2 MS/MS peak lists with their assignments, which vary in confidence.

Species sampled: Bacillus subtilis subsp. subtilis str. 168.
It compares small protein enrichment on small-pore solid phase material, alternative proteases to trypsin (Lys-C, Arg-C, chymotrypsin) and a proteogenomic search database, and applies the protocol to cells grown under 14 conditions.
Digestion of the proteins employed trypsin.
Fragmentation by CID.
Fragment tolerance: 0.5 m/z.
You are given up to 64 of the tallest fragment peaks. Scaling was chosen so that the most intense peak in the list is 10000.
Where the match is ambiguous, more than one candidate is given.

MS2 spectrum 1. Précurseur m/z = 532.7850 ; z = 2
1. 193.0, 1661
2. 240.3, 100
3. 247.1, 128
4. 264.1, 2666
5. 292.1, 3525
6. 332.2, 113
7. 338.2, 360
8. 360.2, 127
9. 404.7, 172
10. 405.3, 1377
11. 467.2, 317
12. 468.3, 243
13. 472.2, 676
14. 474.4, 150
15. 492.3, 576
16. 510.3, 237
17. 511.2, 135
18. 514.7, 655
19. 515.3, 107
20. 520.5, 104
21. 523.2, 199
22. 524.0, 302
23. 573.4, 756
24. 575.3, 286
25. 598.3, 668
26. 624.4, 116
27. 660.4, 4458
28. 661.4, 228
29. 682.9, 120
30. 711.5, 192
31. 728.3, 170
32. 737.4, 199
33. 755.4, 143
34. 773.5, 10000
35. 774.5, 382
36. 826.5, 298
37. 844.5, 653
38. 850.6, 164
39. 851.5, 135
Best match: (cam)-YAISTPVEK - 0.80
Marked peaks: y4 (472.2), y5 (573.4), y6 (660.4), y7 (773.5), y8 (844.5), b2 (292.1), b3 (405.3), b4 (492.3), y8-18 (826.5), b5-18 (575.3), a1 (193.0), a2 (264.1), precursor-18^2+ (524.0), y6 isotope (661.4), y7 isotope (774.5)

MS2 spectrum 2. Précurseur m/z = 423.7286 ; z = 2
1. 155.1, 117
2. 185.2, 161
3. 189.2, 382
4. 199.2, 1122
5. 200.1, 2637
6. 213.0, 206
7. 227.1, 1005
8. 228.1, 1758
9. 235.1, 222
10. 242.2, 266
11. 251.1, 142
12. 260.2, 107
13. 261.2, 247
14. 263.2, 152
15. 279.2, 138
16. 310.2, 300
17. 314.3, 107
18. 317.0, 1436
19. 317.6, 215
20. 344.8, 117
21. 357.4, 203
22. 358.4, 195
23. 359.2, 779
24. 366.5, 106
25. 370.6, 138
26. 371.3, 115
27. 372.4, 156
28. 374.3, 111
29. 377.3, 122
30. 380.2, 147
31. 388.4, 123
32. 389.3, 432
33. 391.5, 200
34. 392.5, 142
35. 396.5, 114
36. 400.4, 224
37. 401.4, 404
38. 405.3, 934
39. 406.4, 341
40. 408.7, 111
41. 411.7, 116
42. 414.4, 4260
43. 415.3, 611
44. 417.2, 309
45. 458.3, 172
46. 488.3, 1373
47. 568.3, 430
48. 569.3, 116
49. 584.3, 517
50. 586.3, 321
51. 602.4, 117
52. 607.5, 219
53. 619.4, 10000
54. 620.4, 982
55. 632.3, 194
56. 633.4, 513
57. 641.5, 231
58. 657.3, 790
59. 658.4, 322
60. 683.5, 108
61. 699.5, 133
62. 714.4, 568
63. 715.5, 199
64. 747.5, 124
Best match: (cam)-GLMVQNK - 0.80
Marked peaks: y2 (261.2), y3 (389.3), y4 (488.3), y5 (619.4), y5^2+ (310.2), b2 (228.1), b3 (359.2), b5 (586.3), y6-18 (714.4), b5-18 (568.3), a2 (200.1), precursor-18^2+ (414.4), y5 isotope (620.4)